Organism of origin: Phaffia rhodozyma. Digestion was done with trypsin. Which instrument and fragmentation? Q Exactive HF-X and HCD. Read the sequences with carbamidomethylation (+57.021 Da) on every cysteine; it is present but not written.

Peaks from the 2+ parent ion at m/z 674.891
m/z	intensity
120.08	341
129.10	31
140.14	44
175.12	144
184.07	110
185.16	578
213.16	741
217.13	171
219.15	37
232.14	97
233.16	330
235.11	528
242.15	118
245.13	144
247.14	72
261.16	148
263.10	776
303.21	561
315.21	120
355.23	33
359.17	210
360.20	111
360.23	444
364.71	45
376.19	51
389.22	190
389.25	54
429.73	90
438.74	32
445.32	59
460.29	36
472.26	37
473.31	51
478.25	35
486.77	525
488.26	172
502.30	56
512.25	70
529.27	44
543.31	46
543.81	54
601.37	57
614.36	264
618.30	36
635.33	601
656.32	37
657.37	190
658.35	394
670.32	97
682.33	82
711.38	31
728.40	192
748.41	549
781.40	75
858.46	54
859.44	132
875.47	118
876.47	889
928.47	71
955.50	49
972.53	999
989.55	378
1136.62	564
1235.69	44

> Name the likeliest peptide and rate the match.
  IVFIQIFQQGR [firm]

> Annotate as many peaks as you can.
120.08 [Imm-F], 175.12 [y1], 185.16 [a2], 213.16 [b2], 219.15 [int VF-28], 232.14 [y2], 233.16 [int FI-28], 242.15 [int IQ], 247.14 [int VF], 261.16 [int FI], 355.23 [int IQI], 360.20 [y3], 360.23 [b3], 389.22 [int FIQ], 438.74 [y7^2+], 445.32 [a4], 473.31 [b4], 486.77 [y8-17^2+], 488.26 [y4], 502.30 [int FIQI], 601.37 [b5], 618.30 [y5-17], 635.33 [y5], 748.41 [y6], 859.44 [y7-17], 876.47 [y7], 972.53 [y8-17], 989.55 [y8], 1136.62 [y9], 1235.69 [y10]

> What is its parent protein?
Tautomerase/MIF superfamily (A0A0F7SGU9), residues 67 to 77.

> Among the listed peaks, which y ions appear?
y1, y2, y3, y4, y5, y6, y7, y8, y9 and y10.